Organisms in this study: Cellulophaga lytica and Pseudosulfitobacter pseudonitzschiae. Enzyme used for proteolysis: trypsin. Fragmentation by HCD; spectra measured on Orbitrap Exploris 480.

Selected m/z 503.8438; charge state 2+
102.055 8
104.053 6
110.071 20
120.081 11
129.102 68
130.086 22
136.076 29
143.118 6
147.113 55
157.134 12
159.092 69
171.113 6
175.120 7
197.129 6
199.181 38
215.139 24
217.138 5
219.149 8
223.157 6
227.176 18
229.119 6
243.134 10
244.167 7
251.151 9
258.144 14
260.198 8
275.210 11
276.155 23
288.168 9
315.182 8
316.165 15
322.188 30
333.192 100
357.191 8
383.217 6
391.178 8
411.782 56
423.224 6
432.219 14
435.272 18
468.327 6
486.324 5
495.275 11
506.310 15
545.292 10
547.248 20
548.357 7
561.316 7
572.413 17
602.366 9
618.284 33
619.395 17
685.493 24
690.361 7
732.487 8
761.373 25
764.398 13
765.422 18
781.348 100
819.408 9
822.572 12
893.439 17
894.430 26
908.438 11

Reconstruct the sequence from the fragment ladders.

The precursor at m/z 503.8438 with charge 2+ has a neutral mass of 1005.673 Da.

y-ion series, C-terminus onward, starting at 19.018 (water plus a proton):
y1 147.113: +128.095 = K
y2 275.210: +128.097 = K
y? 572.413: +297.203 = an unresolved gap
y? 685.493: +113.080 = L/I
The whole peptide (MH+) lies 321.19 above the last y ion, matching an unresolved gap

The b series goes from the N-terminus, and its starting value is a proton (1.007):
b? 322.188: +321.181 = an unresolved gap
b? 435.272: +113.084 = L/I
b? 506.310: +71.038 = A
b? 619.395: +113.085 = L/I
b? 732.487: +113.092 = L/I
Beyond the last b ion, up to the whole peptide (MH+, less water): 256.18 = maybe K + K

Reading, N- to C-terminus: <gap 321.181>LALLKK (unresolved stretches are given as masses). L is written for L/I.

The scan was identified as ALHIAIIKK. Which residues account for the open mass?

The gap of 321.181 is ALH, calculated 321.180.
Its calculated mass is 1005.670 Da, and the precursor gives 1005.673.

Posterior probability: 99%
Ions assigned: 110.071 (immonium H), 129.102 (y1-18), 130.086 (y1-17), 147.113 (y1), 157.134 (a2), 275.210 (y2), 322.188 (b3), 411.782 (y7(2+)), 435.272 (b4), 468.327 (y8(2+)), 506.310 (b5), 572.413 (y5), 619.395 (b6), 685.493 (y6), 732.487 (b7)
Likely interfering peptide: ILYADAEGR, 2+, precursor 504.26. Ions: 175.120 (y1), 227.176 (b2), 432.219 (y4), 547.248 (y5), 618.284 (y6), 781.348 (y7), 894.430 (y8)